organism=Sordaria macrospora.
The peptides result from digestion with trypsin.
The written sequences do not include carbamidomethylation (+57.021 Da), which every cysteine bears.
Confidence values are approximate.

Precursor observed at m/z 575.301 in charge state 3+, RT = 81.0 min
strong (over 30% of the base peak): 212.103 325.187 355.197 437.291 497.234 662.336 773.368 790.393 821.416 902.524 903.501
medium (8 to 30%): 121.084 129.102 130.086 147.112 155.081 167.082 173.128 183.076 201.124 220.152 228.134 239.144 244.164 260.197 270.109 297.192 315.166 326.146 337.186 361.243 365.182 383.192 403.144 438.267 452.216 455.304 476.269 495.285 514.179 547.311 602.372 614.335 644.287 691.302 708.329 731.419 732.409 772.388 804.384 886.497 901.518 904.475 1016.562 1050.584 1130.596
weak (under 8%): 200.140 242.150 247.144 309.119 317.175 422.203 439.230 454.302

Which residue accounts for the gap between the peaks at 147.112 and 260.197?
It works out to 113.085, which fits leucine or isoleucine (L/I) (residue mass 113.084).

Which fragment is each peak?
147.11 → y1 +K
260.20 → y2 +I
361.24 → y3 +T
476.27 → y4 +D
547.31 → y5 +A
662.34 → y6 +D
790.39 → y7 +Q
1016.56 → y9 +IL
1130.60 → y10 +N
614.34 → y11^2 +P
183.08 → b2 +[Gln->pyro-Glu]-QA
270.11 → b3 +S
383.19 → b4 +L
497.23 → b5 +N
708.33 → b7 +PN
821.42 → b8 +I
129.10 → y1-H2O
130.09 → y1-NH3
772.39 → y7-H2O
773.37 → y7-NH3
365.18 → b4-H2O
691.30 → b7-NH3
804.38 → b8-NH3
155.08 → a2
355.20 → a4
173.13 → internal SL-CO
200.14 → internal LN-CO
201.12 → internal SL
212.10 → internal NP
228.13 → internal LN
242.15 → internal LQ
315.17 → internal SLN
325.19 → internal LNP
326.15 → internal NPN
403.14 → internal DADT
438.27 → internal PNIL
439.23 → internal LNPN

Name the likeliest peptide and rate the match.
[Gln->pyro-Glu]-QASLNPNILQDADTIK
Confidence: 0.99
Competing matches: nothing close

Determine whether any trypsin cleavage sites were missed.
None.

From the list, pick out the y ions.
y1, y2, y3, y4, y5, y6, y7, y9, y10 and y11.

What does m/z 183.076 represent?
m/z 183.076, ion b2, the first 2 residues (QA), charge 1+.

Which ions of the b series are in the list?
b2, b3, b4, b5, b7 and b8.